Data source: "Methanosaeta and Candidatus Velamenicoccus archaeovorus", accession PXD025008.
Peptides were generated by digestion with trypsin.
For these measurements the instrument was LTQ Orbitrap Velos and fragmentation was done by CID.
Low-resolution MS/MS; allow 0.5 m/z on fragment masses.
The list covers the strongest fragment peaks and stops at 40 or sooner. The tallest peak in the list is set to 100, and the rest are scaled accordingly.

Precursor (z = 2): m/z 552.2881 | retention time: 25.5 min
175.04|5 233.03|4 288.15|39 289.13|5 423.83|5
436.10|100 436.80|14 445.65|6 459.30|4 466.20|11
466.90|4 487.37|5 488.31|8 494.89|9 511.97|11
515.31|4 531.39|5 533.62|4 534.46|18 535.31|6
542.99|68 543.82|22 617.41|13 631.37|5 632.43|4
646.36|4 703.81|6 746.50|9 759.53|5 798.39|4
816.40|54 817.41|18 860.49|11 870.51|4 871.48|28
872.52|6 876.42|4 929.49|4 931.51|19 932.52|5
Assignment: DAASLDKDLR (confidence 99%)
Modifications: none
Molecular formula: C45H78N14O18
Calculated mass: 1102.5619 Da
Backbone bonds with an ion: 8 of 9
Residues whose order the peaks leave open: K7-D8
Labelled peaks: 175.04 is y(1), 288.15 is y(2), 423.83 is y(7)++, 459.30 is y(8)++, 494.89 is y(9)++, 531.39 is y(4), 542.99 is p-H2O++, 646.36 is y(5), 759.53 is y(6), 798.39 is b(8)-H2O, 816.40 is b(8), 817.41 is b(8) 13C, 929.49 is b(9)